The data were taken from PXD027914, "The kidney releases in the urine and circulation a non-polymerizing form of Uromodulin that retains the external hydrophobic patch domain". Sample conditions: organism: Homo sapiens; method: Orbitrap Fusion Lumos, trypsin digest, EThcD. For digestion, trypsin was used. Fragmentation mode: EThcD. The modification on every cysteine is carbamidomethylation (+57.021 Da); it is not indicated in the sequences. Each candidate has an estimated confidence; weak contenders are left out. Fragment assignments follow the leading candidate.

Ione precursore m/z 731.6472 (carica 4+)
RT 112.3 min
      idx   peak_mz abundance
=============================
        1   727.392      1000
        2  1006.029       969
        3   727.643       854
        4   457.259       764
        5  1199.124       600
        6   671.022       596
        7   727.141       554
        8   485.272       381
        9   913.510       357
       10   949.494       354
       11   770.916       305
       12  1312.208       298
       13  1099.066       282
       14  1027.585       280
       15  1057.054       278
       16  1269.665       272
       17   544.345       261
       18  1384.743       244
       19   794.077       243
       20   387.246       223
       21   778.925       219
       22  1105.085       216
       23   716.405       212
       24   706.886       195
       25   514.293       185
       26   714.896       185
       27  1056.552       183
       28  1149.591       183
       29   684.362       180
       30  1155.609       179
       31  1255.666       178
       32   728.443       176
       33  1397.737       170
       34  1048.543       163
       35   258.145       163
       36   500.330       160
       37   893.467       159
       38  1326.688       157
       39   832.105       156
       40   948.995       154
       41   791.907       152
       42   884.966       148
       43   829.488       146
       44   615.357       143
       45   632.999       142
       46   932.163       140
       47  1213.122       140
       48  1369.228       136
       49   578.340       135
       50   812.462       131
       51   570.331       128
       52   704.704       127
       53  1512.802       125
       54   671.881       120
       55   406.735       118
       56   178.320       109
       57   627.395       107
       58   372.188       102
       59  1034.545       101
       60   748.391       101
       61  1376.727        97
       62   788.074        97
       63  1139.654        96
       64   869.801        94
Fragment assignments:
387.246 c3
406.735 b7(2+)
457.259 b8(2+)
500.330 c4
514.293 y10(2+)
544.345 y5
570.331 z11(2+)
578.340 y11(2+)
615.357 c5
627.395 z6
632.999 b16(3+)
671.022 y18(3+)
684.362 b12(2+)
704.704 y19(3+)
706.886 z13(2+)
714.896 y13(2+)
716.405 c6
727.141 parent-H2O(4+)
727.392 parent-NH3(4+)
727.643 parent-NH3(4+) 13C
728.443 z7
748.391 b13(2+)
770.916 z14(2+)
778.925 y14(2+)
791.907 b14(2+)
794.077 b21(3+)
812.462 b7
829.488 c7
884.966 z16(2+)
893.467 c15(2+)
913.510 b8
932.163 c25(3+)
948.995 b16(2+)
949.494 z17(2+)
1006.029 y18(2+)
1027.585 y10
1034.545 c18(2+)
1048.543 z19(2+)
1056.552 y19(2+)
1057.054 y19(2+) 13C
1099.066 c19(2+)
1105.085 z20(2+)
1139.654 z11
1149.591 c20(2+)
1155.609 z21(2+)
1199.124 c21(2+)
1213.122 z22(2+)
1255.666 c22(2+)
1269.665 z23(2+)
1312.208 c23(2+)
1326.688 z24(2+)
1369.228 c24(2+)
1384.743 c12
1397.737 c25(2+)
1512.802 c13
Possible identities:
  RVNLDTLTPEEVQSWKPGETVLLNGK: confident, 99%
PTMs: none | Theoretical neutral mass: 2922.5451 Da